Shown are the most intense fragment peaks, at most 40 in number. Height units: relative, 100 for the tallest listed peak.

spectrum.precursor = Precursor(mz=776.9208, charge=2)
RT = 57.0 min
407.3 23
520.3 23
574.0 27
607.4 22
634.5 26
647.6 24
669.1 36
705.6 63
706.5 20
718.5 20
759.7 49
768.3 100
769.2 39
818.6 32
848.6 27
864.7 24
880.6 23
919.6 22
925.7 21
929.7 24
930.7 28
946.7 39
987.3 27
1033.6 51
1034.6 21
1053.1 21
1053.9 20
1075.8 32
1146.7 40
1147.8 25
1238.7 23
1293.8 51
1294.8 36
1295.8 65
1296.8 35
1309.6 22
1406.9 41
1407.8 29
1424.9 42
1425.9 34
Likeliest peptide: KEGYEQIANIFIK (0.99)
Mods: none | Mass error: -1.7 ppm | Neutral mass: 1551.827 Da
Peak annotations:
407.3: y3
574.0: b10^2
607.4: b5
634.5: y5
647.6: b11^2
705.6: y6
706.5: y6 M+1
768.3: parent-H2O^2
818.6: y7
848.6: b7
919.6: b8
929.7: y8-NH3
946.7: y8
1033.6: b9
1034.6: b9 M+1
1075.8: y9
1146.7: b10
1147.8: b10 M+1
1238.7: y10
1293.8: b11
1294.8: b11 M+1
1295.8: y11
1296.8: y11 M+1
1406.9: b12
1424.9: y12
1425.9: y12 M+1

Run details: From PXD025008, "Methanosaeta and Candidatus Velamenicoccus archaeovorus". The peptides result from digestion with trypsin. The instrument was LTQ Orbitrap Velos, and the fragmentation method was CID. Fragment tolerance: 0.5 m/z.